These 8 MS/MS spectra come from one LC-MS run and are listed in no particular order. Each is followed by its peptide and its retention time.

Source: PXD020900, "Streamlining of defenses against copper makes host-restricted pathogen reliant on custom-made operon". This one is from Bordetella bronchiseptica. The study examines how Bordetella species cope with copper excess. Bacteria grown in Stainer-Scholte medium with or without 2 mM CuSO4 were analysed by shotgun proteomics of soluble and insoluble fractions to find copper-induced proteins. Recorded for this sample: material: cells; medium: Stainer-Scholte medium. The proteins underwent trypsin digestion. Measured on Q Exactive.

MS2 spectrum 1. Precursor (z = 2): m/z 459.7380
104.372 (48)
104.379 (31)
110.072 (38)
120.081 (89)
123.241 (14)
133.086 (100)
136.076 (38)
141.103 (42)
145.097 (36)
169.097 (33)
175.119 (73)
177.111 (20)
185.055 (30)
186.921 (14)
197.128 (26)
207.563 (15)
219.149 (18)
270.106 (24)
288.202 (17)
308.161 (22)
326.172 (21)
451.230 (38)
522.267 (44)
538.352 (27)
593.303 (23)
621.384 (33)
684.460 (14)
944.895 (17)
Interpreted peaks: 175.119 = y1 +R, 451.230 = y3 +FE, 522.267 = y4 +A, 593.303 = y5 +A, 326.172 = b3 +(-17.03)-QLT, 308.161 = b3-H2O, 197.128 = a2, 120.081 = F immonium
Assignment: (-17.03)-QLTAAFER 99%
RT: 163.3 min

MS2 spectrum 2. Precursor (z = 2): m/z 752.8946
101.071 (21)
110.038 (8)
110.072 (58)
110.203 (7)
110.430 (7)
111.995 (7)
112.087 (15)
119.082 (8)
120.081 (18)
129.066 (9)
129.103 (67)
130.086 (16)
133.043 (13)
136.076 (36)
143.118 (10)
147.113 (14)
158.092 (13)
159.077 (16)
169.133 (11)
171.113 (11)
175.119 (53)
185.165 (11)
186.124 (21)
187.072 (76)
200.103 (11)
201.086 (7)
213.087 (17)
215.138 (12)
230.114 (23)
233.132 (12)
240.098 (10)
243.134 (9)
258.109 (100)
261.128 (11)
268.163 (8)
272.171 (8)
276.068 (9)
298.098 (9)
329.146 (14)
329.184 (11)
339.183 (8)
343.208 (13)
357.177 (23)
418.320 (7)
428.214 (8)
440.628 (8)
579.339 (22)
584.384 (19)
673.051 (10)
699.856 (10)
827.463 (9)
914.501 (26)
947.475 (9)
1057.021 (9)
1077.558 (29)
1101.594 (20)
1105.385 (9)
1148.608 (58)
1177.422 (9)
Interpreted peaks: 175.119 = y1 +R, 272.171 = y2 +P, 343.208 = y3 +A, 584.384 = y5 +KL, 827.463 = y7 +QD, 914.501 = y8 +S, 1077.558 = y9 +Y, 1148.608 = y10 +A, 187.072 = b2 +DA, 258.109 = b3 +A, 357.177 = b4 +V, 428.214 = b5 +A, 158.092 = y1-NH3, 240.098 = b3-H2O, 159.077 = a2, 230.114 = a3, 329.184 = a4, 143.118 = int AV-CO, 171.113 = int AV, 101.071 = Q immonium, 112.087 = R-NH3 immonium, 136.076 = Y immonium
Assignment: DAAVAYSQDKLAPR 99%
RT: 89.4 min

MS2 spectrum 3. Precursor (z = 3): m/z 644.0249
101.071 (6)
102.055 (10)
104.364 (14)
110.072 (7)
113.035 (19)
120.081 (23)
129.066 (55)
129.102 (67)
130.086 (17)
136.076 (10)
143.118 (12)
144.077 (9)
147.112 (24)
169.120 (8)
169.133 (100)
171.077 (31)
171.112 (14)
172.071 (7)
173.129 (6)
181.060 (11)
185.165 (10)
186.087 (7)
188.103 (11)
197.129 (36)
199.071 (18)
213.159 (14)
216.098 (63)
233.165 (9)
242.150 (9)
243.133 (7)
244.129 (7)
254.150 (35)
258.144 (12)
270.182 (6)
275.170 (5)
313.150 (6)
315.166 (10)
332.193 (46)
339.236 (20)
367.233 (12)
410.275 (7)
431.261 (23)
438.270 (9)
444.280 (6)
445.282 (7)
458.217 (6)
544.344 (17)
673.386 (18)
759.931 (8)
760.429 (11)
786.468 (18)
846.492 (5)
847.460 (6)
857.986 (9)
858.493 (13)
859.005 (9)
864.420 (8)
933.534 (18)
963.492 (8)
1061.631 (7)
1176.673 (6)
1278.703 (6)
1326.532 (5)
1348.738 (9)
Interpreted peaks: 147.112 = y1 +K, 275.170 = y2 +Q, 332.193 = y3 +G, 431.261 = y4 +V, 544.344 = y5 +L, 673.386 = y6 +E, 786.468 = y7 +I, 933.534 = y8 +F, 1061.631 = y9 +K, 1348.738 = y12 +ATD, 759.931 = y14++ +GL, 857.986 = y16++ +PV, 216.098 = b2 +TN, 313.150 = b3 +P, 129.102 = y1-H2O, 130.086 = y1-NH3, 258.144 = y2-NH3, 315.166 = y3-NH3, 199.071 = b2-NH3, 188.103 = a2, 242.150 = int GLA, 254.150 = int PVG, 270.182 = int VGL, 367.233 = int PVGL, 438.270 = int PVGLA, 101.071 = Q immonium, 102.055 = E immonium, 120.081 = F immonium, 760.429 = y14++ isotope, 858.493 = y16++ isotope
Assignment: TNPVGLATDKFIELVGQK 99%
RT: 186.5 min

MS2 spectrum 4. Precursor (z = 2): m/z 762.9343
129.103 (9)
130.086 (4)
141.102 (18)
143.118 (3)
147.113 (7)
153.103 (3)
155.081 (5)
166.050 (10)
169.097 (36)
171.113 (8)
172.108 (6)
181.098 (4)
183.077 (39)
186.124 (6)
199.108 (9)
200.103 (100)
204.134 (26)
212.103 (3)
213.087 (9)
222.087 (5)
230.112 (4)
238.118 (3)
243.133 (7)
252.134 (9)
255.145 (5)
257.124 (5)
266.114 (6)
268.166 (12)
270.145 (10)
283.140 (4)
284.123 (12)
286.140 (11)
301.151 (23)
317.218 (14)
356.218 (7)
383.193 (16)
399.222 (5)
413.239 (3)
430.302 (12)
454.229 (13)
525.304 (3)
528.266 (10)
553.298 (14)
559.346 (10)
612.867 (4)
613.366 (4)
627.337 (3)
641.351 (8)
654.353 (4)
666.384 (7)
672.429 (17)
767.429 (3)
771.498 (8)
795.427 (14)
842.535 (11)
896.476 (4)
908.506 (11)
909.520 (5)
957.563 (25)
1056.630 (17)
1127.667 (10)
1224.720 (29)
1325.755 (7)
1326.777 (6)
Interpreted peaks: 147.113 = y1 +K, 204.134 = y2 +G, 317.218 = y3 +L, 430.302 = y4 +L, 559.346 = y5 +E, 672.429 = y6 +L, 771.498 = y7 +V, 842.535 = y8 +A, 957.563 = y9 +D, 1056.630 = y10 +V, 1127.667 = y11 +A, 1224.720 = y12 +P, 612.867 = y12++, 200.103 = b2 +AQ, 301.151 = b3 +T, 129.103 = y1-H2O, 130.086 = y1-NH3, 186.124 = y2-H2O, 183.077 = b2-NH3, 283.140 = b3-H2O, 284.123 = b3-NH3, 172.108 = a2, 141.102 = int PA-CO, 143.118 = int AV-CO, 169.097 = int PA, 171.113 = int AV, 181.098 = int TP-H2O, 199.108 = int TP, 212.103 = int QT-H2O, 230.112 = int QT, 243.133 = int LE, 252.134 = int TPA-H2O, 268.166 = int PAV, 270.145 = int TPA, 286.140 = int AVD, 356.218 = int LEL, 383.193 = int PAVD, 399.222 = int DAVL, 413.239 = int AVLE, 454.229 = int PAVDA, 553.298 = int PAVDAV, 613.366 = y12++ isotope
Assignment: AQTPAVDAVLELLGK 99%
RT: 188.5 min

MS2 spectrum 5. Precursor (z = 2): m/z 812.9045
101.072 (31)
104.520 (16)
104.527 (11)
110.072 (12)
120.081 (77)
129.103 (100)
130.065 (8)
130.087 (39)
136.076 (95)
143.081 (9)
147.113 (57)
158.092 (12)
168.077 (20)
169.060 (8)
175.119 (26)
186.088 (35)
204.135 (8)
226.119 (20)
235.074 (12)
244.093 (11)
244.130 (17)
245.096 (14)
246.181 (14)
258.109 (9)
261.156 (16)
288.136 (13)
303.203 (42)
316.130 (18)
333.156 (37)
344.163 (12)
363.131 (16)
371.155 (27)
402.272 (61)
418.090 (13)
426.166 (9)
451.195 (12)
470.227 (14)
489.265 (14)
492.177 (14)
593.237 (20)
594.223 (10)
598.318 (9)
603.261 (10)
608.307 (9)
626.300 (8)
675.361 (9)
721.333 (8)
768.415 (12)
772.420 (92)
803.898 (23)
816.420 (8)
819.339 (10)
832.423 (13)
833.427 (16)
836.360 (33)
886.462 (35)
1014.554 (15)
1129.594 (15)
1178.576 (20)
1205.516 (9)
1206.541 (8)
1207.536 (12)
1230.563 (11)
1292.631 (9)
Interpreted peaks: 147.113 = y1 +K, 246.181 = y2 +V, 303.203 = y3 +G, 402.272 = y4 +V, 675.361 = y7 +GTD, 772.420 = y8 +P, 886.462 = y9 +N, 1014.554 = y10 +K, 1129.594 = y11 +D, 186.088 = b2 +QG, 333.156 = b3 +F, 129.103 = y1-H2O, 130.087 = y1-NH3, 168.077 = b2-H2O, 169.060 = b2-NH3, 316.130 = b3-NH3, 593.237 = b5-H2O, 594.223 = b5-NH3, 721.333 = b6-H2O, 836.360 = b7-NH3, 1205.516 = b11-H2O, 603.261 = b11-H2O++, 101.072 = a1, 158.092 = a2, 803.898 = p-H2O++, 244.130 = int DK, 371.155 = int PGTD, 426.166 = int FYD, 470.227 = int PGTDV, 120.081 = F immonium, 136.076 = Y immonium
Assignment: QGFYDKNPGTDVGVK 99%
Looks chimeric with: M(+15.99)SQELGQPM(+15.99)VVENK, 2+, precursor 811.38. Ions: 235.074 = b2, 261.156 = y2, 363.131 = b3, 489.265 = y4, 492.177 = b4, 832.423 = y7
RT: 89.9 min

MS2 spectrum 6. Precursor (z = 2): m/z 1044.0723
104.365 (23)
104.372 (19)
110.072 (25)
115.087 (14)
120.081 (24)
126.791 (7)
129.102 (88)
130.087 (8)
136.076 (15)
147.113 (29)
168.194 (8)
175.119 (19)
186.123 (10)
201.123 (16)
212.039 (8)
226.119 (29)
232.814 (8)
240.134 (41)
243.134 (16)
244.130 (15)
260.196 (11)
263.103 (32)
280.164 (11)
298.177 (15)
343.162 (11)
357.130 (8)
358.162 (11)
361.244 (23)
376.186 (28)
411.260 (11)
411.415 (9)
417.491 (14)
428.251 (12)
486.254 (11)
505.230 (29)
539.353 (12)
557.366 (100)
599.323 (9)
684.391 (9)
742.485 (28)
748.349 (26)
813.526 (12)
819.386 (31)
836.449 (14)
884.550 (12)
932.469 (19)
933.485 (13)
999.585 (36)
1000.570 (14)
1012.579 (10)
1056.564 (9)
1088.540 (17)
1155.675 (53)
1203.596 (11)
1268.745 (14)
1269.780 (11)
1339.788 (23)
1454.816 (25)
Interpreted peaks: 147.113 = y1 +K, 260.196 = y2 +L, 361.244 = y3 +T, 557.366 = y5 +PV, 742.485 = y7 +GK, 813.526 = y8 +A, 884.550 = y9 +A, 999.585 = y10 +D, 1155.675 = y12 +GV, 1268.745 = y13 +L, 1339.788 = y14 +A, 1454.816 = y15 +D, 263.103 = b2 +FD, 376.186 = b3 +I, 505.230 = b4 +E, 748.349 = b6 +KD, 819.386 = b7 +A, 932.469 = b8 +L, 1203.596 = b11 +GVD, 129.102 = y1-H2O, 130.087 = y1-NH3, 539.353 = y5-H2O, 186.123 = int GK, 201.123 = int VT, 243.134 = int IE, 244.130 = int KD, 280.164 = int PVT-H2O, 298.177 = int PVT, 343.162 = int GVDA, 358.162 = int DIE, 411.260 = int PVTL, 428.251 = int KDAL, 486.254 = int DIEK, 120.081 = F immonium
Assignment: FDIEKDALGVDAAGKPVTLK 99%
RT: 160.5 min

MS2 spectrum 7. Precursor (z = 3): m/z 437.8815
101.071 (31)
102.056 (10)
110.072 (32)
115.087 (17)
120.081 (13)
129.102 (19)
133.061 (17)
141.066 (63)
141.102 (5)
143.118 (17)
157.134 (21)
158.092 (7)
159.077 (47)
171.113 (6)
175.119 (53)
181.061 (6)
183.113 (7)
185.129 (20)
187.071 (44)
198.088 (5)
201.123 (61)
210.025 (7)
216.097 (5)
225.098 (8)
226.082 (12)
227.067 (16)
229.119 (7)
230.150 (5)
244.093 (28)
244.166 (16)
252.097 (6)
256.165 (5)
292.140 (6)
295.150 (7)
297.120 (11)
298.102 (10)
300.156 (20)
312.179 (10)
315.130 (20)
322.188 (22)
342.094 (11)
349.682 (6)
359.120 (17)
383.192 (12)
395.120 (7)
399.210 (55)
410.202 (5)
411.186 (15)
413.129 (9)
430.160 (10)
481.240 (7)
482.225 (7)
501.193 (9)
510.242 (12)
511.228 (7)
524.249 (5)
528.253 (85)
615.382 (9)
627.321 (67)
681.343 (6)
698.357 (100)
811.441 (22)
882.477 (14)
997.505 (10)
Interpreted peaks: 175.119 = y1 +R, 312.179 = y2 +H, 399.210 = y3 +S, 528.253 = y4 +E, 627.321 = y5 +V, 698.357 = y6 +A, 349.682 = y6++, 811.441 = y7 +L, 882.477 = y8 +A, 997.505 = y9 +D, 187.071 = b2 +AD, 315.130 = b3 +Q, 430.160 = b4 +D, 501.193 = b5 +A, 158.092 = y1-NH3, 295.150 = y2-NH3, 510.242 = y4-H2O, 511.228 = y4-NH3, 297.120 = b3-H2O, 298.102 = b3-NH3, 413.129 = b4-NH3, 159.077 = a2, 143.118 = int AV-CO, 157.134 = int AL-CO, 171.113 = int AV, 185.129 = int AL, 201.123 = int VE-CO, 216.097 = int DQ-CO, 225.098 = int SH, 229.119 = int VE, 244.093 = int DQ, 256.165 = int ALA, 300.156 = int DAL, 359.120 = int DQD, 101.071 = Q immonium, 102.056 = E immonium, 110.072 = H immonium
Assignment: ADQDALAVESHR 99%
RT: 55.8 min

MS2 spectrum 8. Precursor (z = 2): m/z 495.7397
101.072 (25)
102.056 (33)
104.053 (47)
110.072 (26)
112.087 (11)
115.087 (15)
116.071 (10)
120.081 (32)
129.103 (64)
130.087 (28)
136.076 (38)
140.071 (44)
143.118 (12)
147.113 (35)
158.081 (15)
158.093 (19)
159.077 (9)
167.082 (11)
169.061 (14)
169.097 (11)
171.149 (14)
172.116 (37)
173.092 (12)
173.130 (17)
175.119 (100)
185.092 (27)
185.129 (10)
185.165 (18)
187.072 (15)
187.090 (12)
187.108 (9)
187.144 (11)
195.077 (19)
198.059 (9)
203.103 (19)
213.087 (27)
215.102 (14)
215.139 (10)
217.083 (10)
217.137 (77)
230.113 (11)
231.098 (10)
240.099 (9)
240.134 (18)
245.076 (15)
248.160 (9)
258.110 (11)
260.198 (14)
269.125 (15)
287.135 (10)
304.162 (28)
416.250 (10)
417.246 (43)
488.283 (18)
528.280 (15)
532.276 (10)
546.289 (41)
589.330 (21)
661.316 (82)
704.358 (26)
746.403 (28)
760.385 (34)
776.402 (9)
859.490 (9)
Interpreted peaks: 175.119 = y1 +R, 304.162 = y2 +E, 417.246 = y3 +L, 546.289 = y4 +E, 661.316 = y5 +D, 760.385 = y6 +V, 231.098 = b2 +ET, 158.093 = y1-NH3, 287.135 = y2-NH3, 528.280 = y4-H2O, 213.087 = b2-H2O, 102.056 = a1, 203.103 = a2, 112.087 = R-NH3 immonium
Assignment: ETVDELER 99%
RT: 66.2 min